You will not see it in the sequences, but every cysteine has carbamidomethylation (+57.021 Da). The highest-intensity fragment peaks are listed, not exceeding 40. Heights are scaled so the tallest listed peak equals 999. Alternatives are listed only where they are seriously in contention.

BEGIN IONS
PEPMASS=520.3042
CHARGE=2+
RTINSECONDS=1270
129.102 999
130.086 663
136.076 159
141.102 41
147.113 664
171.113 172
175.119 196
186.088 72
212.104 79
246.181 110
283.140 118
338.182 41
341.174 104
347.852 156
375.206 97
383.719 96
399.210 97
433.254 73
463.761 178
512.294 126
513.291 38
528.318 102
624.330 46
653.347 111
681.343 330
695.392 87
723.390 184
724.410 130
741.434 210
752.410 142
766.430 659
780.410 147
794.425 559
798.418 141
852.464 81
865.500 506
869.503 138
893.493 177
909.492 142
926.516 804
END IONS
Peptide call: IGQGRPNAVK - near certain, 99%
PTMs: none; Calculated mass: 1038.5934 Da; Explained intensity: 79%; Bonds covered: 7 of 9; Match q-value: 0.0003; Protein: Protein RecA (recA, P62221); Protein positions: 311-320; Taxon: Treponema denticola; Order not fixed by the main ion series: G4-R5, P6-N7
What each peak is: [(129.102, "y1-H2O+"), (926.516, "y9+"), (147.113, "y1+"), (130.086, "y1-NH3+"), (766.430, "a8+"), (794.425, "b8+"), (865.500, "a9+"), (741.434, "y7+"), (723.390, "b7+"), (463.761, "y9++"), (893.493, "b9+"), (171.113, "b2+"), (909.492, "y9-NH3+"), (869.503, "y8+"), (724.410, "y7-NH3+"), (512.294, "b5+"), (283.140, "int PNA"), (246.181, "y2+"), (528.318, "y5+"), (399.210, "int GQGR"), (695.392, "a7+"), (852.464, "y8-NH3+"), (212.104, "int PN"), (186.088, "int GQ"), (338.182, "b4-H2O+")]

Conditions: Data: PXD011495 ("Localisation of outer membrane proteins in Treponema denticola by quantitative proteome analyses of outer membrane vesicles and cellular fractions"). The sample comes from Treponema denticola ATCC 35405. Sample conditions: strain: ATCC 35405. The proteins had been digested by trypsin. Fragmentation was carried out by HCD, with Q Exactive as the instrument.